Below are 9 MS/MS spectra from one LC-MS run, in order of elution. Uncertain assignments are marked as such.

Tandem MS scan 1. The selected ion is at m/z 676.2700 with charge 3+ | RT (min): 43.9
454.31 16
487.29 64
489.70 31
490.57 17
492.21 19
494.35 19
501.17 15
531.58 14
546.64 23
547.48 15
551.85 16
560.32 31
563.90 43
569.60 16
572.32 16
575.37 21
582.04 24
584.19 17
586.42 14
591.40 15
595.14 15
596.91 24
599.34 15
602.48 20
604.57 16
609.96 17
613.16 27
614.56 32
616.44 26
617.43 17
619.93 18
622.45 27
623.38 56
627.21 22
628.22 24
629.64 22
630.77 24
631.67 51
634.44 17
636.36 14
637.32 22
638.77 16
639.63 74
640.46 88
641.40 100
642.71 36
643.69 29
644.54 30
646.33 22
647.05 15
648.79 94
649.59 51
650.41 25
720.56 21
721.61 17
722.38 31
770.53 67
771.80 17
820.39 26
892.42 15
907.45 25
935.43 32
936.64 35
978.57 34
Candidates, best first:
#1 NDQEPPPEALDFS[Phospho]DDEK picked at isotope +1 (0.45)
Fragment ions:
454.31 16 b8²⁺
487.29 64 b4
489.70 31 b9²⁺
490.57 17 n/a
492.21 19 n/a
494.35 19 n/a
501.17 15 n/a
531.58 14 n/a
546.64 23 b10²⁺
547.48 15 n/a
551.85 16 n/a
560.32 31 y9²⁺
563.90 43 n/a
569.60 16 n/a
572.32 16 n/a
575.37 21 y5-H3PO4
582.04 24 n/a
584.19 17 n/a
586.42 14 n/a
591.40 15 n/a
595.14 15 n/a
596.91 24 n/a
599.34 15 n/a
602.48 20 n/a
604.57 16 n/a
609.96 17 n/a
613.16 27 n/a
614.56 32 n/a
616.44 26 n/a
617.43 17 n/a
619.93 18 n/a
622.45 27 n/a
623.38 56 n/a
627.21 22 n/a
628.22 24 n/a
629.64 22 n/a
630.77 24 n/a
631.67 51 n/a
634.44 17 n/a
636.36 14 n/a
637.32 22 n/a
638.77 16 n/a
639.63 74 n/a
640.46 88 n/a
641.40 100 n/a
642.71 36 n/a
643.69 29 n/a
644.54 30 n/a
646.33 22 n/a
647.05 15 n/a
648.79 94 n/a
649.59 51 n/a
650.41 25 n/a
720.56 21 n/a
721.61 17 n/a
722.38 31 n/a
770.53 67 y13²⁺
771.80 17 n/a
820.39 26 y6
892.42 15 n/a
907.45 25 b8
935.43 32 y7
936.64 35 n/a
978.57 34 b9

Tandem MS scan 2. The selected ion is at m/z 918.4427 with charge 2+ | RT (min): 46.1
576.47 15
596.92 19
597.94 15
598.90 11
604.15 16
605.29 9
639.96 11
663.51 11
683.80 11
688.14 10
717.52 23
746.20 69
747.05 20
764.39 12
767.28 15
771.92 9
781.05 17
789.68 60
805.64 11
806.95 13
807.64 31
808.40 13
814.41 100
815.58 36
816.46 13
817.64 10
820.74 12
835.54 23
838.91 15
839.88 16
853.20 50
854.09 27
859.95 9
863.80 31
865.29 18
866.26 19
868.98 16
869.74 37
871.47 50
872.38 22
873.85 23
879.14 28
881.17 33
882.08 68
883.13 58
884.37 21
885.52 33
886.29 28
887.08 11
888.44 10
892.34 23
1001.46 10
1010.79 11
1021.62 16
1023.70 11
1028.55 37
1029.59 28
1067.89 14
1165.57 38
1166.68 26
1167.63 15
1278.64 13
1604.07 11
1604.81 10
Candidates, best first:
#1 SAVSPDLHITPIY[Phospho]EGR picked at isotope +1 (0.99)
PTMs: phosphorylation on Y13
Calculated mass: 1833.8662 Da
Residues whose order the peaks leave open: S1-V3, P5-D6, I9-T10, P11-I12, Y13-R16
Fragment ions:
576.47 15 n/a
596.92 19 n/a
597.94 15 n/a
598.90 11 n/a
604.15 16 y4
605.29 9 n/a
639.96 11 y10²⁺
663.51 11 n/a
683.80 11 n/a
688.14 10 n/a
717.52 23 n/a
746.20 69 y12²⁺
747.05 20 n/a
764.39 12 n/a
767.28 15 n/a
771.92 9 n/a
781.05 17 n/a
789.68 60 y13²⁺
805.64 11 n/a
806.95 13 n/a
807.64 31 n/a
808.40 13 n/a
814.41 100 y6
815.58 36 y6+i
816.46 13 n/a
817.64 10 n/a
820.74 12 n/a
835.54 23 n/a
838.91 15 n/a
839.88 16 n/a
853.20 50 n/a
854.09 27 n/a
859.95 9 n/a
863.80 31 n/a
865.29 18 n/a
866.26 19 n/a
868.98 16 n/a
869.74 37 n/a
871.47 50 n/a
872.38 22 n/a
873.85 23 n/a
879.14 28 n/a
881.17 33 n/a
882.08 68 n/a
883.13 58 n/a
884.37 21 n/a
885.52 33 n/a
886.29 28 n/a
887.08 11 n/a
888.44 10 n/a
892.34 23 n/a
1001.46 10 n/a
1010.79 11 n/a
1021.62 16 b10
1023.70 11 n/a
1028.55 37 y8
1029.59 28 y8+i
1067.89 14 n/a
1165.57 38 y9
1166.68 26 y9+i
1167.63 15 n/a
1278.64 13 y10
1604.07 11 n/a
1604.81 10 n/a

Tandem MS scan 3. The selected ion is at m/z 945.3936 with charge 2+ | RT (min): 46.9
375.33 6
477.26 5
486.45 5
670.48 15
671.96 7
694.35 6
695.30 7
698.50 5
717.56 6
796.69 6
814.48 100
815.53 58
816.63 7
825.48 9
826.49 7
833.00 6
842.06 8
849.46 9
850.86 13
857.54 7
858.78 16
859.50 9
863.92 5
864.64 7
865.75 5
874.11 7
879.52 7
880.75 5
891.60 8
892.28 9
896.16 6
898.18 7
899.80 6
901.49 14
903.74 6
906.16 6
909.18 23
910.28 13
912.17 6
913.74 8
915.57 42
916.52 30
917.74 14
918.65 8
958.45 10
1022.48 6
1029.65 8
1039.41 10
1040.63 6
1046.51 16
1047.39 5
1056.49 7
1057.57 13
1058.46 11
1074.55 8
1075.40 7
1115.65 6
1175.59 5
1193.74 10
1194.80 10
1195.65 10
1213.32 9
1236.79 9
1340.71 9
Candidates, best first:
#1 TAC[+58.0055]TNFM[+15.9949]MTPY[+79.9663]VVTR picked at isotope +1 (0.90)
Fragment ions:
375.33 6 y3
477.26 5 n/a
486.45 5 n/a
670.48 15 n/a
671.96 7 n/a
694.35 6 n/a
695.30 7 n/a
698.50 5 n/a
717.56 6 y5
796.69 6 n/a
814.48 100 y6
815.53 58 y6+i
816.63 7 n/a
825.48 9 b7-H2O
826.49 7 n/a
833.00 6 n/a
842.06 8 n/a
849.46 9 n/a
850.86 13 n/a
857.54 7 n/a
858.78 16 n/a
859.50 9 n/a
863.92 5 n/a
864.64 7 n/a
865.75 5 n/a
874.11 7 n/a
879.52 7 n/a
880.75 5 n/a
891.60 8 n/a
892.28 9 n/a
896.16 6 n/a
898.18 7 n/a
899.80 6 n/a
901.49 14 n/a
903.74 6 n/a
906.16 6 n/a
909.18 23 n/a
910.28 13 n/a
912.17 6 n/a
913.74 8 n/a
915.57 42 y7
916.52 30 y7+i
917.74 14 n/a
918.65 8 n/a
958.45 10 n/a
1022.48 6 n/a
1029.65 8 y8-NH3
1039.41 10 n/a
1040.63 6 n/a
1046.51 16 y8
1047.39 5 y8+i
1056.49 7 n/a
1057.57 13 b9-H2O
1058.46 11 n/a
1074.55 8 n/a
1075.40 7 n/a
1115.65 6 n/a
1175.59 5 y9-H2O
1193.74 10 y9
1194.80 10 n/a
1195.65 10 n/a
1213.32 9 n/a
1236.79 9 n/a
1340.71 9 y10

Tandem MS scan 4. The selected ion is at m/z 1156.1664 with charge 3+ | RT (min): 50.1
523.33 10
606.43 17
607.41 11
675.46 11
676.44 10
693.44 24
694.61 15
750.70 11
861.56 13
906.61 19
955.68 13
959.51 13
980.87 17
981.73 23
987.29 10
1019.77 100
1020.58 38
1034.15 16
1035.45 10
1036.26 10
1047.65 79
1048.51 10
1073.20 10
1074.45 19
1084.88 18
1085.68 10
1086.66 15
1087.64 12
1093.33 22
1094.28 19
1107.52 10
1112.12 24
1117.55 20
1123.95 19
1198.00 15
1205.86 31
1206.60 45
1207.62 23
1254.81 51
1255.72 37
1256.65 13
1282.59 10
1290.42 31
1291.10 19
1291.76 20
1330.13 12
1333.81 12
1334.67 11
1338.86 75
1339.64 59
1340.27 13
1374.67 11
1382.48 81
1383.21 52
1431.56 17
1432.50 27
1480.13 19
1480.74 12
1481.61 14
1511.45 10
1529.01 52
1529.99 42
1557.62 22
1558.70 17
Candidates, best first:
#1 TQT[Phospho]PPVSPAPQPTEERLPSS[Phospho]PVY[Phospho]EDAASFK (0.25)
#2 TQT[Phospho]PPVSPAPQPTEERLPSS[Phospho]PVYEDAAS[Phospho]FK (0.10)
#3 T[Phospho]QTPPVSPAPQPTEERLPSS[Phospho]PVY[Phospho]EDAASFK (0.10)
#4 TQTPPVS[Phospho]PAPQPTEERLPSS[Phospho]PVY[Phospho]EDAASFK (0.10)
Fragment ions (top candidate):
523.33 10 y5
606.43 17 b6-H3PO4
607.41 11 n/a
675.46 11 n/a
676.44 10 n/a
693.44 24 b7-H3PO4
694.61 15 n/a
750.70 11 n/a
861.56 13 b9-H3PO4
906.61 19 b17-H3PO4²⁺
955.68 13 b17²⁺
959.51 13 b9
980.87 17 n/a
981.73 23 n/a
987.29 10 n/a
1019.77 100 y27³⁺
1020.58 38 n/a
1034.15 16 n/a
1035.45 10 n/a
1036.26 10 n/a
1047.65 79 b19²⁺
1048.51 10 n/a
1073.20 10 n/a
1074.45 19 n/a
1084.88 18 n/a
1085.68 10 n/a
1086.66 15 b11-H3PO4
1087.64 12 b11-H3PO4+i
1093.33 22 y18²⁺ or y19-H3PO4²⁺
1094.28 19 n/a
1107.52 10 n/a
1112.12 24 n/a
1117.55 20 n/a
1123.95 19 precursor-H3PO4³⁺
1198.00 15 n/a
1205.86 31 y20²⁺ or y21-H3PO4²⁺
1206.60 45 y10
1207.62 23 y10+i
1254.81 51 y21²⁺
1255.72 37 n/a
1256.65 13 n/a
1282.59 10 n/a
1290.42 31 y22²⁺
1291.10 19 n/a
1291.76 20 n/a
1330.13 12 n/a
1333.81 12 n/a
1334.67 11 n/a
1338.86 75 y23²⁺
1339.64 59 n/a
1340.27 13 n/a
1374.67 11 n/a
1382.48 81 y24²⁺ or b13
1383.21 52 n/a
1431.56 17 y25²⁺ or y26-H3PO4²⁺
1432.50 27 n/a
1480.13 19 y26²⁺ or y27-H3PO4²⁺
1480.74 12 n/a
1481.61 14 n/a
1511.45 10 n/a
1529.01 52 y27²⁺
1529.99 42 n/a
1557.62 22 y13
1558.70 17 y13+i

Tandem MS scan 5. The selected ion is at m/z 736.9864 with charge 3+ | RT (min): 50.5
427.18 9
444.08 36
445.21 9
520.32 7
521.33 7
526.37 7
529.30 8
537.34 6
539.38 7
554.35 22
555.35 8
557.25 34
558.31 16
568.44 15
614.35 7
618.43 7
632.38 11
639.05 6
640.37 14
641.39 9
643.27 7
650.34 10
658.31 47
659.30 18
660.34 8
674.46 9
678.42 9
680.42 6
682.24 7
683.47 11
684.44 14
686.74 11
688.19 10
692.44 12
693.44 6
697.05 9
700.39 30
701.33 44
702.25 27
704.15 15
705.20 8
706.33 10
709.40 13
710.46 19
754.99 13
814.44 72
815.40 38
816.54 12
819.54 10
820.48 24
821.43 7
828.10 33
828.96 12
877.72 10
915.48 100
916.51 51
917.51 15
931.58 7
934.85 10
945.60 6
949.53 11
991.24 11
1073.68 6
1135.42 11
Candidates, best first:
#1 VQLNVFDEQGEEDSY[Phospho]DLK picked at isotope +1 (0.95)
PTMs: phosphorylation on Y15
Calculated mass: 2206.9307 Da
Residues whose order the peaks leave open: V1-Q2, G10-E11, D13-S14, Y15-K18
Fragment ions:
427.18 9 n/a
444.08 36 n/a
445.21 9 n/a
520.32 7 n/a
521.33 7 n/a
526.37 7 a5
529.30 8 n/a
537.34 6 n/a
539.38 7 n/a
554.35 22 b5
555.35 8 b5+i
557.25 34 n/a
558.31 16 n/a
568.44 15 y9²⁺
614.35 7 n/a
618.43 7 y4
632.38 11 y10²⁺
639.05 6 n/a
640.37 14 n/a
641.39 9 n/a
643.27 7 n/a
650.34 10 n/a
658.31 47 n/a
659.30 18 n/a
660.34 8 n/a
674.46 9 n/a
678.42 9 n/a
680.42 6 n/a
682.24 7 n/a
683.47 11 b6-H2O
684.44 14 b6-NH3
686.74 11 n/a
688.19 10 n/a
692.44 12 n/a
693.44 6 n/a
697.05 9 y11²⁺
700.39 30 n/a
701.33 44 b6
702.25 27 n/a
704.15 15 n/a
705.20 8 n/a
706.33 10 n/a
709.40 13 n/a
710.46 19 n/a
754.99 13 n/a
814.44 72 n/a
815.40 38 n/a
816.54 12 n/a
819.54 10 n/a
820.48 24 y6
821.43 7 y6+i
828.10 33 y13²⁺
828.96 12 n/a
877.72 10 y14²⁺
915.48 100 n/a
916.51 51 n/a
917.51 15 n/a
931.58 7 n/a
934.85 10 y15²⁺
945.60 6 b8
949.53 11 y7
991.24 11 y16²⁺
1073.68 6 b9
1135.42 11 y9

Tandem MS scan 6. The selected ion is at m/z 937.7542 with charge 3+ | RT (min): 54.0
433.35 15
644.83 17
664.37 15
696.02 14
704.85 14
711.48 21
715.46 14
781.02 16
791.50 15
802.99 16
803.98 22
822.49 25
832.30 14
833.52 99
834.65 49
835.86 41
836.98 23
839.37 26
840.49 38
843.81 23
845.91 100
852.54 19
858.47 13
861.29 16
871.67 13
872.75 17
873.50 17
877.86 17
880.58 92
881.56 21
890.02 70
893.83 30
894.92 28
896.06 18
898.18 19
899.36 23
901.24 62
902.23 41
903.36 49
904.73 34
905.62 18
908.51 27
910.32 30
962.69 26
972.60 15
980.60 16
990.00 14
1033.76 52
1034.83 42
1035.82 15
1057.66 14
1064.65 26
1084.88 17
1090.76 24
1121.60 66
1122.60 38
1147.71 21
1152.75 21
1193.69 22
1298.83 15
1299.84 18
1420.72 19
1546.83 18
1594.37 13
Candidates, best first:
#1 VPLAHPEDM[Oxidation]DPSDN[Deamidated]Y[Phospho]AEPIDTIFK (0.50)
Fragment ions:
433.35 15 n/a
644.83 17 n/a
664.37 15 n/a
696.02 14 n/a
704.85 14 n/a
711.48 21 n/a
715.46 14 n/a
781.02 16 n/a
791.50 15 n/a
802.99 16 n/a
803.98 22 n/a
822.49 25 n/a
832.30 14 n/a
833.52 99 y7
834.65 49 y7+i
835.86 41 n/a
836.98 23 n/a
839.37 26 n/a
840.49 38 n/a
843.81 23 n/a
845.91 100 y14²⁺
852.54 19 n/a
858.47 13 n/a
861.29 16 n/a
871.67 13 n/a
872.75 17 y22³⁺
873.50 17 n/a
877.86 17 n/a
880.58 92 n/a
881.56 21 n/a
890.02 70 b15²⁺
893.83 30 n/a
894.92 28 n/a
896.06 18 n/a
898.18 19 n/a
899.36 23 n/a
901.24 62 n/a
902.23 41 n/a
903.36 49 y15²⁺
904.73 34 n/a
905.62 18 n/a
908.51 27 n/a
910.32 30 n/a
962.69 26 y8
972.60 15 n/a
980.60 16 n/a
990.00 14 b17²⁺
1033.76 52 y9
1034.83 42 y9+i
1035.82 15 n/a
1057.66 14 n/a
1064.65 26 n/a
1084.88 17 n/a
1090.76 24 n/a
1121.60 66 b10
1122.60 38 b10+i
1147.71 21 y19²⁺
1152.75 21 b20²⁺
1193.69 22 n/a
1298.83 15 n/a
1299.84 18 n/a
1420.72 19 b13
1546.83 18 n/a
1594.37 13 n/a

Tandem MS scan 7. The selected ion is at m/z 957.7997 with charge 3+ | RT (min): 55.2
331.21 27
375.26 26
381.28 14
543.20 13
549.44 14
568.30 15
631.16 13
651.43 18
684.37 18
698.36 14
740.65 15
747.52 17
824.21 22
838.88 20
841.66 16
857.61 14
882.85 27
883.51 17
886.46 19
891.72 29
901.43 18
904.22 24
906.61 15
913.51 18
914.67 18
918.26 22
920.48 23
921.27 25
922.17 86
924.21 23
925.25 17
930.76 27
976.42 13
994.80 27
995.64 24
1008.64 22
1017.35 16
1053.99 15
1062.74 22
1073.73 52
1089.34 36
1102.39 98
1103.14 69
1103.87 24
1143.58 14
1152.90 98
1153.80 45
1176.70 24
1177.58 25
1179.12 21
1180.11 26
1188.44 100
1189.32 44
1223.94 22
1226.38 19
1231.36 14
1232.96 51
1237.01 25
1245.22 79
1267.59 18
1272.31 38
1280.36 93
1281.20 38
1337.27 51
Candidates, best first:
#1 TPIALATGIRPFPTEESINDEDIY[Phospho]K picked at isotope +1 (0.45)
#2 TPIALATGIRPFPTEES[Phospho]IN[Deamidated]DEDIYK (0.40)
Fragment ions (top candidate):
331.21 27 n/a
375.26 26 n/a
381.28 14 n/a
543.20 13 n/a
549.44 14 n/a
568.30 15 n/a
631.16 13 n/a
651.43 18 n/a
684.37 18 n/a
698.36 14 n/a
740.65 15 n/a
747.52 17 y5
824.21 22 n/a
838.88 20 n/a
841.66 16 n/a
857.61 14 n/a
882.85 27 n/a
883.51 17 n/a
886.46 19 n/a
891.72 29 b17²⁺ or y23³⁺
901.43 18 n/a
904.22 24 n/a
906.61 15 n/a
913.51 18 n/a
914.67 18 n/a
918.26 22 n/a
920.48 23 n/a
921.27 25 n/a
922.17 86 n/a
924.21 23 n/a
925.25 17 n/a
930.76 27 n/a
976.42 13 y7
994.80 27 b10
995.64 24 n/a
1008.64 22 n/a
1017.35 16 y16²⁺
1053.99 15 n/a
1062.74 22 b20²⁺
1073.73 52 y17²⁺
1089.34 36 y8
1102.39 98 y18²⁺
1103.14 69 n/a
1103.87 24 n/a
1143.58 14 n/a
1152.90 98 y19²⁺
1153.80 45 n/a
1176.70 24 n/a
1177.58 25 n/a
1179.12 21 n/a
1180.11 26 n/a
1188.44 100 y20²⁺
1189.32 44 n/a
1223.94 22 n/a
1226.38 19 n/a
1231.36 14 n/a
1232.96 51 n/a
1237.01 25 n/a
1245.22 79 n/a
1267.59 18 n/a
1272.31 38 n/a
1280.36 93 y22²⁺
1281.20 38 n/a
1337.27 51 n/a

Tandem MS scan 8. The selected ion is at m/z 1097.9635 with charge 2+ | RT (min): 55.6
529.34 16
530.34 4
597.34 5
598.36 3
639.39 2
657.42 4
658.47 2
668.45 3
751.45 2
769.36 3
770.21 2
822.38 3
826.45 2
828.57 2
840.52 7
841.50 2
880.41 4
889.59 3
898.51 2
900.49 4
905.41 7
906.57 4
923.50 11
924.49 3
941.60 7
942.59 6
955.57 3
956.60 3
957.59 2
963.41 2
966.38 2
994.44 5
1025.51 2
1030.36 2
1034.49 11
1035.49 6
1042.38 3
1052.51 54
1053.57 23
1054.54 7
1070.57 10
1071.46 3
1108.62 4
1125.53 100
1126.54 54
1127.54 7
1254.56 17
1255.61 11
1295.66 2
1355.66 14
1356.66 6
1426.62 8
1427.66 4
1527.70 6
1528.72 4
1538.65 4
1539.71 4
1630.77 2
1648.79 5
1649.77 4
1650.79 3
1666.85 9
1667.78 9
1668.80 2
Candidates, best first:
#1 LEDYFTATEPQY[Phospho]QPGENL (0.90)
PTMs: phosphorylation on Y12
Calculated mass: 2193.9144 Da
Residues whose order the peaks leave open: L1-F5, P10-Q11, P14-L18
Fragment ions:
529.34 16 y5
530.34 4 y5+i
597.34 5 n/a
598.36 3 n/a
639.39 2 y6-H2O
657.42 4 y6
658.47 2 y6+i
668.45 3 b5
751.45 2 b6-H2O
769.36 3 b6
770.21 2 n/a
822.38 3 b7-H2O
826.45 2 n/a
828.57 2 n/a
840.52 7 b7
841.50 2 b7+i
880.41 4 n/a
889.59 3 n/a
898.51 2 n/a
900.49 4 y7
905.41 7 n/a
906.57 4 n/a
923.50 11 b8-H2O
924.49 3 n/a
941.60 7 b8
942.59 6 n/a
955.57 3 n/a
956.60 3 n/a
957.59 2 n/a
963.41 2 n/a
966.38 2 n/a
994.44 5 n/a
1025.51 2 n/a
1030.36 2 n/a
1034.49 11 n/a
1035.49 6 n/a
1042.38 3 n/a
1052.51 54 b9-H2O
1053.57 23 b9-H2O+i
1054.54 7 n/a
1070.57 10 b9
1071.46 3 b9+i
1108.62 4 n/a
1125.53 100 y9
1126.54 54 y9+i
1127.54 7 n/a
1254.56 17 y10
1255.61 11 y10+i
1295.66 2 b11
1355.66 14 y11
1356.66 6 y11+i
1426.62 8 y12
1427.66 4 y12+i
1527.70 6 y13
1528.72 4 y13+i
1538.65 4 b12
1539.71 4 b12+i
1630.77 2 n/a
1648.79 5 b13-H2O
1649.77 4 n/a
1650.79 3 n/a
1666.85 9 b13
1667.78 9 b13+i
1668.80 2 n/a

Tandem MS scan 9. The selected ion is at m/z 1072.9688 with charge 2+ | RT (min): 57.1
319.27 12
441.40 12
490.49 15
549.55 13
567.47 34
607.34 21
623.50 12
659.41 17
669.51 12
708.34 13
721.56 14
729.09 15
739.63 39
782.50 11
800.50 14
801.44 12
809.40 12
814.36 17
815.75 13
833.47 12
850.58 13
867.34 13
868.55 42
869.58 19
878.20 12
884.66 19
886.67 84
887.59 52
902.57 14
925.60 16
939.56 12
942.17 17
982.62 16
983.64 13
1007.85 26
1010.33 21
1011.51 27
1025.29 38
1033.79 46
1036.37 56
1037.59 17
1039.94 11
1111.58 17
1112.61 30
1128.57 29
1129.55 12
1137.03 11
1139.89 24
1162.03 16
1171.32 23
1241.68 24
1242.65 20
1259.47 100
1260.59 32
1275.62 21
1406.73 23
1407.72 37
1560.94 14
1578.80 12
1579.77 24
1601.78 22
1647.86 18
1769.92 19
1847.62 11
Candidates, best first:
#1 PAVVTVGDFPEEDY[Phospho]GLDEI (0.90)
PTMs: phosphorylation on Y14
Calculated mass: 2143.9239 Da
Residues whose order the peaks leave open: P1-V6, G7-D8, P10-E11, D13-L16, D17-I19
Fragment ions:
319.27 12 n/a
441.40 12 n/a
490.49 15 n/a
549.55 13 b6-H2O
567.47 34 b6
607.34 21 n/a
623.50 12 n/a
659.41 17 n/a
669.51 12 n/a
708.34 13 n/a
721.56 14 b8-H2O
729.09 15 n/a
739.63 39 b8
782.50 11 n/a
800.50 14 n/a
801.44 12 n/a
809.40 12 n/a
814.36 17 n/a
815.75 13 n/a
833.47 12 n/a
850.58 13 n/a
867.34 13 n/a
868.55 42 b9-H2O
869.58 19 b9-H2O+i
878.20 12 n/a
884.66 19 n/a
886.67 84 b9
887.59 52 b9+i
902.57 14 n/a
925.60 16 n/a
939.56 12 n/a
942.17 17 n/a
982.62 16 n/a
983.64 13 n/a
1007.85 26 n/a
1010.33 21 n/a
1011.51 27 n/a
1025.29 38 n/a
1033.79 46 y8
1036.37 56 n/a
1037.59 17 n/a
1039.94 11 n/a
1111.58 17 n/a
1112.61 30 b11
1128.57 29 n/a
1129.55 12 n/a
1137.03 11 n/a
1139.89 24 n/a
1162.03 16 n/a
1171.32 23 n/a
1241.68 24 b12
1242.65 20 b12+i
1259.47 100 y10
1260.59 32 y10+i
1275.62 21 n/a
1406.73 23 y11
1407.72 37 n/a
1560.94 14 n/a
1578.80 12 y13
1579.77 24 n/a
1601.78 22 n/a
1647.86 18 n/a
1769.92 19 b16
1847.62 11 n/a

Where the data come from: Species sampled: Homo sapiens. The study identifies direct substrates of the tyrosine phosphatase SHP2 (PTPN11) by combining three phosphoproteomic experiments in SHP2-knockout HEK293 cells re-expressing wild-type or substrate-trapping (C459S/D425A) SHP2 after EGF stimulation. The experiments are pull-down of the trapping mutant complex, global phosphotyrosine profiling, and an in vitro dephosphorylation assay of vanadate-released trapped substrates. DOK1 pull-downs were used for validation. The sample: strain: HEK293 SHP2 knockout; material: cells; genotype: SHP2 C459S/D425A substrate-trapping mutant; treatment: EGF; extract: global, PT66 phosphotyrosine antibody and PolyMAC enrichment. Cleavage enzyme: trypsin. For these measurements the instrument was LTQ Orbitrap Velos and fragmentation was done by CID. MS2 resolution: low (0.5 m/z tolerance).